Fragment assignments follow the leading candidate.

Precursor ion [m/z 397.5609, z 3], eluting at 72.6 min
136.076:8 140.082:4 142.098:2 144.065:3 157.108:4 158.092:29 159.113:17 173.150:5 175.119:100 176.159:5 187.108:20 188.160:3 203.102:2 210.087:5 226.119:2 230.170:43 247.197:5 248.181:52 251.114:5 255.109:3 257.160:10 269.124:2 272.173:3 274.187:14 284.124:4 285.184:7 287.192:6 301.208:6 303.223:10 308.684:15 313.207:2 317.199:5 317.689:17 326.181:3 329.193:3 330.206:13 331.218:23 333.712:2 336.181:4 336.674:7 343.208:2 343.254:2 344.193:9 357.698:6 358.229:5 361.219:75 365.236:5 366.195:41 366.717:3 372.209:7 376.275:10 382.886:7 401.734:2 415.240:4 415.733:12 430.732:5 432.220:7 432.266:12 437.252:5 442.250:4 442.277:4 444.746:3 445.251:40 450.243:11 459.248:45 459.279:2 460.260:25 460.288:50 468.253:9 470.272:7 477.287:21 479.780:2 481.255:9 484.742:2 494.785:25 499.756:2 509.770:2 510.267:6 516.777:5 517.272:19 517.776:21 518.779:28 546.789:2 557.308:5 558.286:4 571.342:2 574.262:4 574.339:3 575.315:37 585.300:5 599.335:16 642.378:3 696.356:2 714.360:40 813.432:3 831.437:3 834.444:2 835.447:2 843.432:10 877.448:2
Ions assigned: y1-H2O 157.108; y1-NH3 158.092; internal-VS-CO 159.113; y1 175.119; internal-VS 187.108; tag ion 230.170; y2-NH3 257.160; y2 274.187; a1 303.223; b3^2 308.684; b1 331.218; y3-H2O 343.208; y3-NH3 344.193; y6-NH3^2 357.698; y3 361.219; b4^2 366.195; b5^2 415.733; y7^2 430.732; a2 432.266; b2-H2O 442.250; y4-H2O 442.277; b6-H2O^2 450.243; b6^2 459.248; b2 460.260; y4 460.288; y5-H2O 557.308; y5-NH3 558.286; y5 575.315; b3-NH3 599.335; b4-NH3 714.360; b5-NH3 813.432; y7-NH3 843.432
Candidate: [+229.1629]-TERDVSVR, 99%
Calculated mass: 1189.6618 Da
Precursor error: -0.8 ppm
Intensity explained: 59%
Neutral mass: 1189.661 Da
Order not fixed by the main ion series: none

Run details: Sample: Homo sapiens. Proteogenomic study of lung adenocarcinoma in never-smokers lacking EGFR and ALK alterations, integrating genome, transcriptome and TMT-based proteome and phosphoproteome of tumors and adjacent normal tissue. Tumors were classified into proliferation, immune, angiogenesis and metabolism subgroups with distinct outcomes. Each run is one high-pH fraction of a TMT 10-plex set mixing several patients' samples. Sample conditions: material: lung tissue; clinical group: never-smoker lung adenocarcinoma without EGFR or ALK alteration; extract: tryptic peptides, high-pH reversed-phase fraction, global proteome; fraction: 12. The digestion used trypsin. Spectra were recorded on Q Exactive using HCD fragmentation.